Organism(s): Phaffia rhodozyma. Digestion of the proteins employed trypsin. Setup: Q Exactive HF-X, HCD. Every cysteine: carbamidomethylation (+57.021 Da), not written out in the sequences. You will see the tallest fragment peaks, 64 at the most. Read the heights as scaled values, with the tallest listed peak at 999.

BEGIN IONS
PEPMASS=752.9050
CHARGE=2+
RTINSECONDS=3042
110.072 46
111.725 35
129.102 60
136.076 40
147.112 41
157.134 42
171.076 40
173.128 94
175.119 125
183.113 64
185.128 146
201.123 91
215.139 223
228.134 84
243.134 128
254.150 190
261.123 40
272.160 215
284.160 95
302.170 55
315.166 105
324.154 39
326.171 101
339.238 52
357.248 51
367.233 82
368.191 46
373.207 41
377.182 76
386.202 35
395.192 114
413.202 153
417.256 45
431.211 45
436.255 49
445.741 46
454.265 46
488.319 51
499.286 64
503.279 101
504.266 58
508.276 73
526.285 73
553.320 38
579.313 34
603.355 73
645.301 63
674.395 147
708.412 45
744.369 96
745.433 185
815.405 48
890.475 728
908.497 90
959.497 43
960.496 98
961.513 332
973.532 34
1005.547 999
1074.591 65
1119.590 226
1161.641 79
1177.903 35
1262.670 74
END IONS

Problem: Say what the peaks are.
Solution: 147.11 = y1, 488.32 = y3, 890.48 = y7, 445.74 = y7(2+), 961.51 = y8, 1074.59 = y9, 1262.67 = y11, 243.13 = b2, 431.21 = b4, 129.10 = y1-18, 326.17 = b3-18, 413.20 = b4-18, 526.29 = b5-18, 215.14 = a2, 254.15 = internal SLA-18, 272.16 = internal SLA, 284.16 = internal ITS-18, 302.17 = internal ITS, 373.21 = internal TSLA, 645.30 = internal PSSMK(gg), 744.37 = internal PSSMK(gg)V

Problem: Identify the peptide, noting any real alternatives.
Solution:
1. EITSLAPSSMK(gg)VK | 98%

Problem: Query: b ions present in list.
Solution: b2 and b4.